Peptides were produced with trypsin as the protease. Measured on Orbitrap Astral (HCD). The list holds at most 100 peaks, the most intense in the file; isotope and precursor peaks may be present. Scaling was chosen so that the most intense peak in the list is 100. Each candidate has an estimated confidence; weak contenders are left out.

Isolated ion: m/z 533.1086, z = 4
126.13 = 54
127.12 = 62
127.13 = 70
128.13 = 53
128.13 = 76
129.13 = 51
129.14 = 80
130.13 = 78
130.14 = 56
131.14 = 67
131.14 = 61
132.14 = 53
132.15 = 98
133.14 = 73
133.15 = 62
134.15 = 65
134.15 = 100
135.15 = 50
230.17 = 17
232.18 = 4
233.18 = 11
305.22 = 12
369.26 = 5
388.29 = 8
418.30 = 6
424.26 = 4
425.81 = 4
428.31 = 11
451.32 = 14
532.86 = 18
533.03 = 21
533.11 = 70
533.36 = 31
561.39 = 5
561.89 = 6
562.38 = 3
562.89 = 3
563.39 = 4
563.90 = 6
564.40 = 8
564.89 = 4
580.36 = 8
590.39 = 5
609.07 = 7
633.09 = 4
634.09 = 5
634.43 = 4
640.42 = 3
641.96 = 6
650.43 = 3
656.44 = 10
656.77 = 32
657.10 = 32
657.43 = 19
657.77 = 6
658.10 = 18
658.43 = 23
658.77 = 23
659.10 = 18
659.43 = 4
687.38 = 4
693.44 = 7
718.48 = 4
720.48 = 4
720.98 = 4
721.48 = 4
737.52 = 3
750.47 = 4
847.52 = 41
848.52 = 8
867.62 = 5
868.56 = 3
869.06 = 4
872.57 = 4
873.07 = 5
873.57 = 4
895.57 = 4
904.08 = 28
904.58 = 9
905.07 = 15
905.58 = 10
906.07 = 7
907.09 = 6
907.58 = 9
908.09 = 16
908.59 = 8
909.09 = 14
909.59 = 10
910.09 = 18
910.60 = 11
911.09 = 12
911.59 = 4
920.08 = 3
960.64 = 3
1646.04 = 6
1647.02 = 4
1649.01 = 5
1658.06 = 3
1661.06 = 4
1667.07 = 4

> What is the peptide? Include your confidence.
[TMTpro]-K[TMTpro]LK[TMTpro]PGLEK[TMTpro], near certain

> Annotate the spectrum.
451.32 is y1, 580.36 is y2, 693.44 is y3, 750.47 is y4, 847.52 is y5, 424.26 is y5 2+, 640.42 is y6 2+, 737.52 is b1, 369.26 is b1 2+, 425.81 is b2 2+, 641.96 is b3 2+, 428.31 is b3 3+, 533.11 is parent 4+, 305.22 is intact tag, 126.13 is reporter, 127.12 is reporter, 127.13 is reporter, 128.13 is reporter, 128.13 is reporter, 129.13 is reporter, 129.14 is reporter, 130.13 is reporter, 130.14 is reporter, 131.14 is reporter, 131.14 is reporter, 132.14 is reporter, 132.15 is reporter, 133.14 is reporter, 133.15 is reporter, 134.15 is reporter, 134.15 is reporter, 135.15 is reporter, 533.36 is parent 4+ isotope, 848.52 is y5 isotope

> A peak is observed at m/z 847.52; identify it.
mz=847.52; ion=y5; description=the last 5 residues (PGLEK), charge 1+

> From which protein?
2',3'-cyclic-nucleotide 3'-phosphodiesterase (CNP, P09543), residues 176 to 183.

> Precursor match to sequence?
The error is -1.7 ppm, given a calculated m/z of 533.1095.

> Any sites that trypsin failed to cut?
1; cleavage was missed after K1.